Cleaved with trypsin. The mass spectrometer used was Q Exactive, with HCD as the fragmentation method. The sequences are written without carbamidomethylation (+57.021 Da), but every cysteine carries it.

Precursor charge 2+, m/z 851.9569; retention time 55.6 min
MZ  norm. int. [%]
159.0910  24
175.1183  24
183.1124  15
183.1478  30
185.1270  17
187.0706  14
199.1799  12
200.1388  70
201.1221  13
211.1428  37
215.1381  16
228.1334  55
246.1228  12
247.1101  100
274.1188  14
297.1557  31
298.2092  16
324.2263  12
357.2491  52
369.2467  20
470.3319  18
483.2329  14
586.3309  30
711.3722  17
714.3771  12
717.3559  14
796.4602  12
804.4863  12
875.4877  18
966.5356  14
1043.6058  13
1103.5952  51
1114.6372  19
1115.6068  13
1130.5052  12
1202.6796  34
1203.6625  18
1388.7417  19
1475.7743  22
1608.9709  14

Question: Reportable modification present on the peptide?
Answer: No, there is none to report.

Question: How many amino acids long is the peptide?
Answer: Length: 14 residues.

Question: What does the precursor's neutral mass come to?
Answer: It comes to 1701.899 Da, via (m/z − 1.00728) × 2.

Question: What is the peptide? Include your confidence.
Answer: NLSWVDIFEEIPIK - 99%

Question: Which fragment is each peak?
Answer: 357.25: y(3) | 470.33: y(4) | 875.49: y(7) | 1103.60: y(9) | 1388.74: y(11) | 1475.77: y(12) | 228.13: b(2) | 297.16: b(3)-H2O | 483.23: b(4)-H2O | 200.14: a(2) | 183.11: internal LS-H2O | 183.15: internal IP-CO | 201.12: internal LS | 211.14: internal IP | 246.12: internal SW-CO | 274.12: internal SW | 324.23: internal IPI | 159.09: immonium W

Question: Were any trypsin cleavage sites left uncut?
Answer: Zero missed sites.